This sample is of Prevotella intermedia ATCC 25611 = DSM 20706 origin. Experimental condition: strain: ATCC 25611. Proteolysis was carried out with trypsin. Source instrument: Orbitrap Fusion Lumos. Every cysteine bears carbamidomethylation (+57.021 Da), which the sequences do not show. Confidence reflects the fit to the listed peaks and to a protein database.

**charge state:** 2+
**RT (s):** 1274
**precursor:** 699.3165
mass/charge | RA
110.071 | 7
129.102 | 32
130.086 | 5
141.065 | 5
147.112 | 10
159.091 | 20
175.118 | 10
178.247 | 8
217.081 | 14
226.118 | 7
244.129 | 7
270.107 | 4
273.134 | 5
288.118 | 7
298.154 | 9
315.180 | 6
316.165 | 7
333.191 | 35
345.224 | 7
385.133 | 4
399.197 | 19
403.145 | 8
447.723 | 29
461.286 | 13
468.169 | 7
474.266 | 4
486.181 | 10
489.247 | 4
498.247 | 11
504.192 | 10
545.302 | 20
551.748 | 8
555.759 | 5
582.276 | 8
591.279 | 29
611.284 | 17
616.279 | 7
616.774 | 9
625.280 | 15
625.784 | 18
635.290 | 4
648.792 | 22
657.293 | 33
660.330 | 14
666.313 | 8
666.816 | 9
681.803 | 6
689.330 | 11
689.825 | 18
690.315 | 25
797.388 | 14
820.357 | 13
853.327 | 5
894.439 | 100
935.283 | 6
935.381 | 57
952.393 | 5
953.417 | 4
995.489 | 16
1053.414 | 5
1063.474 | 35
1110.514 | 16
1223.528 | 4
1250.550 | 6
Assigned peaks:
y1 +R 175.118
y3 +VA 345.224
y4 +E 474.266
y5 +A 545.302
y6 +D 660.330
y7 +H 797.388
y7²⁺ 399.197
y8 +P 894.439
y8²⁺ 447.723
y9 +T 995.489
y9²⁺ 498.247
y10 +D 1110.514
y10²⁺ 555.759
y11²⁺ +A 591.279
y12²⁺ +N[Deamidated] 648.792
b2 +TN[Deamidated] 217.081
b3 +A 288.118
b4 +D 403.145
b5 +T 504.192
b8 +PHD 853.327
b10 +AE 1053.414
y9-H2O²⁺ 489.247
y11-H2O²⁺ 582.276
b3-H2O 270.107
b4-H2O 385.133
b5-H2O 486.181
p-H2O²⁺ 690.315
imm(H) 110.071
Proposed sequence: TN[Deamidated]ADTPHDAEVAR, 99%
Elemental formula: C56H88N18O24 | Calculated monoisotopic mass: 1396.6219 Da | Error: -2.5 ppm | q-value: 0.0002 | Residues the ladder does not order: V11-A12